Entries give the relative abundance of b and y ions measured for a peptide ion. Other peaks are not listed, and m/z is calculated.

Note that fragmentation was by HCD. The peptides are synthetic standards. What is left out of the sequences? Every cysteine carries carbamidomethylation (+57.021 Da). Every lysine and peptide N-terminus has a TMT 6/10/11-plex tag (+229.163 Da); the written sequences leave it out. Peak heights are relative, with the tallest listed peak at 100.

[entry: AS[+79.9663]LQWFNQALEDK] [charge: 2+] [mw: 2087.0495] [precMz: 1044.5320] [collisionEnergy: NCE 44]
Peak m/z     Relative     annotation
301.207      50           b1
376.276      100          y1
468.206      5            b2
491.303      22           y2
620.345      14           y3
709.348      5            b4
733.429      13           y4
804.466      10           y5
932.525      2            y6
1046.568     3            y7
1193.636     3            y8
1379.716     2            y9

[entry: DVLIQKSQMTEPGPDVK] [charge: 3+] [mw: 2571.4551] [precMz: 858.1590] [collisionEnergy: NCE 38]
Peak m/z     Relative     annotation
344.216      7            y4²⁺
345.197      50           b1
376.276      63           y1
421.253      10           y6²⁺
444.266      30           b2
475.344      77           y2
557.350      33           b3
578.379      17           b6²⁺
590.371      10           y3
621.895      10           b7²⁺
670.434      27           b4
685.924      40           b8²⁺
687.424      17           y4
744.445      23           y5
751.444      33           b9²⁺
798.492      10           b5
801.968      20           b10²⁺
841.498      100          y6
866.489      47           b11²⁺
915.016      7            b12²⁺
943.526      10           b13²⁺
1049.566     10           b15²⁺
1071.588     10           y8

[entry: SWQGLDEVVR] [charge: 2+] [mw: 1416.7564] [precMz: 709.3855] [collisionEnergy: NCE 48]
Peak m/z     Relative     annotation
175.119      100          y1
274.187      14           y2
317.202      50           b1
373.256      26           y3
502.298      55           y4
503.282      29           b2
617.325      6            y5
631.340      24           b3
688.362      36           b4
730.409      2            y6
787.431      8            y7
801.446      8            b5
915.489      4            y8
916.473      41           b6
1045.515     9            b7
1101.569     3            y9
1243.652     3            b9

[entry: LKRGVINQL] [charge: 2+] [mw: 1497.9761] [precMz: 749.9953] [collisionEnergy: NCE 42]
Peak m/z     Relative     annotation
132.102      8            y1
260.160      9            y2
343.254      43           b1
374.203      5            y3
457.321      35           b4²⁺
506.855      41           b5²⁺
563.397      33           b6²⁺
620.419      100          b7²⁺
684.448      31           b8²⁺
700.512      21           b2
799.478      11           y7
1012.703     7            b5
1125.787     5            b6
1156.736     13           y8
1239.830     9            b7

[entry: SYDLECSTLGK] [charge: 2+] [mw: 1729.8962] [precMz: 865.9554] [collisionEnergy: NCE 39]
Peak m/z     Relative     annotation
317.202      29           b1
376.276      36           y1
433.297      43           y2
480.266      12           b2
546.381      17           y3
595.292      100          b3
647.429      12           y4
708.377      20           b4
734.461      13           y5
837.419      29           b5
894.492      14           y6
997.450      8            b6
1023.534     10           y7
1084.482     7            b7
1136.618     12           y8
1185.530     6            b8

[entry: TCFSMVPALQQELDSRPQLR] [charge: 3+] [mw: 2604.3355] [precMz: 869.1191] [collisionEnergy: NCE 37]
Peak m/z     Relative     annotation
175.119      33           y1
288.203      3            y2
331.218      12           b1
378.727      100          y6²⁺
491.249      9            b2
492.783      9            y8²⁺
513.314      30           y4
638.317      9            b3
685.363      3            y11²⁺
725.349      24           b4
756.448      21           y6
777.423      3            y13²⁺
825.950      21           y14²⁺
856.389      55           b5
875.484      6            y15²⁺
941.004      3            y16²⁺
955.458      61           b6
984.520      12           y17²⁺
1047.021     6            b16²⁺
1058.054     6            y18²⁺
1095.548     3            b17²⁺
1123.548     12           b8
1138.070     12           y19²⁺
1159.577     3            b18²⁺
1216.119     9            b19²⁺
1236.632     6            b9
1364.690     3            b10
1650.892     3            y14
1849.903     3            b14

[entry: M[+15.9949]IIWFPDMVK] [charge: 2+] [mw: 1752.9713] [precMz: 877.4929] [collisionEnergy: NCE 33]
Peak m/z     Relative     annotation
376.276      66           y1
377.206      23           b1
490.290      23           b2
603.374      38           b3
606.385      54           y3
721.412      4            y4
789.453      24           b4
818.464      100          y5
936.521      24           b5
965.533      38           y6
1148.601     11           b7
1151.612     35           y7
1264.696     19           y8
1377.780     8            y9
1378.710     7            b9

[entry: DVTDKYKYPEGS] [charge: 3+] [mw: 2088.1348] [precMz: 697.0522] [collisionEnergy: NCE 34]
Peak m/z     Relative     annotation
345.197      88           b1
389.167      62           y4
444.266      25           b2
509.303      25           b5²⁺
552.230      25           y5
660.340      100          b4
715.408      50           y8²⁺
772.922      38           y9²⁺
872.980      12           y11²⁺

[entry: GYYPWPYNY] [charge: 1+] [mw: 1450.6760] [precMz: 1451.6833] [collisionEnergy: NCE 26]
Peak m/z     Relative     annotation
287.192      2            b1
296.124      2            y2
450.255      12           b2
556.240      30           y4
613.318      66           b3
710.371      12           b4
742.320      5            y5
839.372      37           y6
896.450      100          b5
993.503      2            b6
1002.436     14           y7
1156.567     16           b7
1165.499     1            y8
1270.609     19           b8